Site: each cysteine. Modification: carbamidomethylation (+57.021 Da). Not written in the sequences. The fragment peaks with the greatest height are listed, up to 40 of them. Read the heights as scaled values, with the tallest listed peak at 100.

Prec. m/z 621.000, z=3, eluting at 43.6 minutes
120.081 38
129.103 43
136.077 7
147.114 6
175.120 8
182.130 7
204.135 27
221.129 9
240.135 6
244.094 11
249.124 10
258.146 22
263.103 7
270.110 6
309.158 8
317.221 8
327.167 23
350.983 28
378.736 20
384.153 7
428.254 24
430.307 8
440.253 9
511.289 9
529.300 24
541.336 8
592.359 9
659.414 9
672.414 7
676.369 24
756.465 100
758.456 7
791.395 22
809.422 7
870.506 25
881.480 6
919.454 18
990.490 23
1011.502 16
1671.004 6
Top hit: KEAVTFDQANPTQILGK picked at isotope +1
Confidence in the match: 0.90
Close rivals: none
Calculated monoisotopic mass: 1858.9789 Da; Intensity explained: 82%; Bonds covered: 13 of 16; From protein: Phospholipase A-2-activating protein (PLAA, Q9Y263); Location: 538-554; Protein's organism: Homo sapiens; Measured neutral mass: 1859.978 Da (M+1 peak)
Peaks accounted for:
120.081 38 imm(F)
129.103 43 y1-H2O
136.077 7 none
147.114 6 y1
175.120 8 none
182.130 7 none
204.135 27 y2
221.129 9 internal TF-CO
240.135 6 b2-H2O
244.094 11 internal DQ
249.124 10 internal TF
258.146 22 b2
263.103 7 internal FD
270.110 6 none
309.158 8 internal PTQ-H2O
317.221 8 y3
327.167 23 internal PTQ
350.983 28 none
378.736 20 y7 2+
384.153 7 none
428.254 24 b4
430.307 8 y4
440.253 9 internal PTQI
511.289 9 b5-H2O
529.300 24 b5
541.336 8 y5-NH3
592.359 9 none
659.414 9 y6
672.414 7 none
676.369 24 b6
756.465 100 y7
758.456 7 none
791.395 22 b7
809.422 7 none
870.506 25 y8
881.480 6 none
919.454 18 b8
990.490 23 b9
1011.502 16 none
1671.004 6 none

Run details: This one is from Homo sapiens. The protease here was trypsin. Fragmentation was done with HCD.